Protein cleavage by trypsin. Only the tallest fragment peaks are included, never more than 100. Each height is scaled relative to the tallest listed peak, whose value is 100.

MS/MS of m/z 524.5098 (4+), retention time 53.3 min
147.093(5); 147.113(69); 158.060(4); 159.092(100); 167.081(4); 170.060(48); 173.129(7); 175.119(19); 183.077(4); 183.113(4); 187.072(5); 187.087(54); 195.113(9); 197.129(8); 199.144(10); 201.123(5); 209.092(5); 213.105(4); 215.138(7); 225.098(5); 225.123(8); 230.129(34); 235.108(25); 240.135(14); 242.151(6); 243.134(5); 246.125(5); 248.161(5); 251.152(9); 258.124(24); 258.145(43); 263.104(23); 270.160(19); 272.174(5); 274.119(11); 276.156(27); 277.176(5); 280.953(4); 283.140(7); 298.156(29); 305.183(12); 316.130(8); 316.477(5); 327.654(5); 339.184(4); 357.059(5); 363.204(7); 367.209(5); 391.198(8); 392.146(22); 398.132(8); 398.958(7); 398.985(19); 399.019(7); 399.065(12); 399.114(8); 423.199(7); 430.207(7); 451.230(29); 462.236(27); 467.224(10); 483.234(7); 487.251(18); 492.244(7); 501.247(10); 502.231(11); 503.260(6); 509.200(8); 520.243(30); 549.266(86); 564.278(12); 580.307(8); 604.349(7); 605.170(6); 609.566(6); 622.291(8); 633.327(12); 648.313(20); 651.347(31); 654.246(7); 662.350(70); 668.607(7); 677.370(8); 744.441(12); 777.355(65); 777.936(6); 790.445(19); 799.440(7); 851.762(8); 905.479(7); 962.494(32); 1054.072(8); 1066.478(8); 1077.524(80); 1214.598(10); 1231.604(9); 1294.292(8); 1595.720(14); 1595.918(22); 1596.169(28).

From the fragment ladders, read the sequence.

Precursor at m/z 524.5098 and 4+, hence neutral mass 2094.010 Da.

y series from the C-terminal end, starting value H2O + H+ (19.018):
y1 147.113: +128.095 = K
y2 276.156: +129.043 = E
y3 462.236: +186.080 = W
y4 549.266: +87.030 = S
y5 662.350: +113.084 = L/I
y6 790.445: +128.095 = K
y7 905.479: +115.034 = D
y8 962.494: +57.015 = G
y9 1077.524: +115.030 = D
End of the y ladder to MH+: 1017.49 = unidentified residues

b series, read from the N-terminus, beginning at a proton (1.007):
b2 258.124: +257.117 = a gap, perhaps A + W, or E + Q
b4 501.247: +243.123 = a gap, perhaps D + K, or R + S
b5 648.313: +147.066 = F
b6 777.355: +129.042 = E

Across the two ladders, b 777.355 to the complement of y 1077.524: 241.15 = a gap, perhaps L/I + Q

Putting the steps together: (257.117 Da)(243.123 Da)FE(241.15 Da)DGDKLSWEK. This is not a full sequence. L stands for leucine or isoleucine, which have the same mass.

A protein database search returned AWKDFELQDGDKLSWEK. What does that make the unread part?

257.117: AW, 257.116 by calculation
243.123: KD, 243.122 by calculation
241.15: LQ, 241.143 by calculation
Peptide mass: 2094.006 Da (calculated).

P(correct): 99%
Peak labels:
159.092,imm W
549.266,y4
1077.524,y9
662.350,y5
147.113,y1
777.355,b6
258.145,y2-H2O
230.129,a2
962.494,y8
520.243,int(KDFE)
276.156,y2
462.236,y3
235.108,int(DF-CO)
258.124,b2
263.104,int(DF)
392.146,int(DFE)
648.313,b5
790.445,y6
274.119,int(SW)
501.247,b4
316.130,int(WE)
391.198,int(KDF)
225.123,int(EL-H2O)
430.207,int(WKD)
905.479,y7
215.138,int(EL-CO)
173.129,int(LS-CO)
483.234,y12 3+
242.151,int(LQ)
246.125,int(SW-CO)
201.123,int(LS)
243.134,int(EL)
183.113,int(LS-H2O)